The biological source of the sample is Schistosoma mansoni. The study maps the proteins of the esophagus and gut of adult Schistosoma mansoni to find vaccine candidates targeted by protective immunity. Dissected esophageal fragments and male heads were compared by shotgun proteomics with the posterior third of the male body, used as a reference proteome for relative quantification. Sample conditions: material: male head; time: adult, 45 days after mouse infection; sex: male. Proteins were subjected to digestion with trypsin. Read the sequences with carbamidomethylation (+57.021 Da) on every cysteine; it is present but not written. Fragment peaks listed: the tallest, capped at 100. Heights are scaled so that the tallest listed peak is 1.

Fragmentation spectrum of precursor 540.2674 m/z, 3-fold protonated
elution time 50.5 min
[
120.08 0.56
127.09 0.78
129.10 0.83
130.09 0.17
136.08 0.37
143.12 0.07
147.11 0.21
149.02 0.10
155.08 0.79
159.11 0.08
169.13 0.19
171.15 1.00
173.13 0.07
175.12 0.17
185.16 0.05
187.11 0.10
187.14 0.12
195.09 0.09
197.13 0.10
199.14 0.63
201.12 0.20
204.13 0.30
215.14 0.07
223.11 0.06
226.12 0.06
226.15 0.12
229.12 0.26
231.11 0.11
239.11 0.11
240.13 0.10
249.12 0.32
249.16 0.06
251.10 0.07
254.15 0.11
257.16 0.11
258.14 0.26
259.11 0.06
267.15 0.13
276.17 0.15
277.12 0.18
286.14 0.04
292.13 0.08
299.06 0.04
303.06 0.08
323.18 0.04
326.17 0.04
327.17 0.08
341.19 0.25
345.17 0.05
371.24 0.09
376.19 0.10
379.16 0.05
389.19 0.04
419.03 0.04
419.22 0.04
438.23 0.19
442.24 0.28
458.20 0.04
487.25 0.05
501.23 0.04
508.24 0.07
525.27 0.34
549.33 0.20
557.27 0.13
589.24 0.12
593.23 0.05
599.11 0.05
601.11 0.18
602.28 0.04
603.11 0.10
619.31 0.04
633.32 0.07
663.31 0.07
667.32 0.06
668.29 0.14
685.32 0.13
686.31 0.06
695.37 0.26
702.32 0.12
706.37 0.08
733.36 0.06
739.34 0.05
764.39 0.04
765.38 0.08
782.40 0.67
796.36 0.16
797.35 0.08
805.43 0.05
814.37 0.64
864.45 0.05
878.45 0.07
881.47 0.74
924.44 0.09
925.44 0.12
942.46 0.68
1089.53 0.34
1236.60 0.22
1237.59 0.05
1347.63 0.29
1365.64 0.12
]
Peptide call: GPVEFFKEQDTHGK (99%)
Chemical formula: C73H107N19O23 | Error: +1.0 ppm | Share of listed intensity explained: 45% | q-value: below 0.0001 | From protein: LTD domain-containing protein (A0A5K4FFR4) | Location: 461-474 | Precursor neutral mass: 1617.780 Da
Peak annotations:
m/z 147.11: y1
m/z 204.13: y2
m/z 341.19: y3
m/z 442.24: y4
m/z 557.27: y5
m/z 685.32: y6
m/z 814.37: y7
m/z 942.46: y8
m/z 1089.53: y9
m/z 1236.60: y10
m/z 1365.64: y11
m/z 155.08: b2
m/z 254.15: b3
m/z 805.43: b7
m/z 129.10: y1-H2O
m/z 130.09: y1-NH3
m/z 187.11: y2-NH3
m/z 323.18: y3-H2O
m/z 667.32: y6-H2O
m/z 668.29: y6-NH3
m/z 796.36: y7-H2O
m/z 797.35: y7-NH3
m/z 924.44: y8-H2O
m/z 925.44: y8-NH3
m/z 1347.63: y11-H2O
m/z 127.09: a2
m/z 226.15: a3
m/z 326.17: internal-PVE
m/z 376.19: internal-VEF
m/z 501.23: internal-KEQD
m/z 120.08: immonium F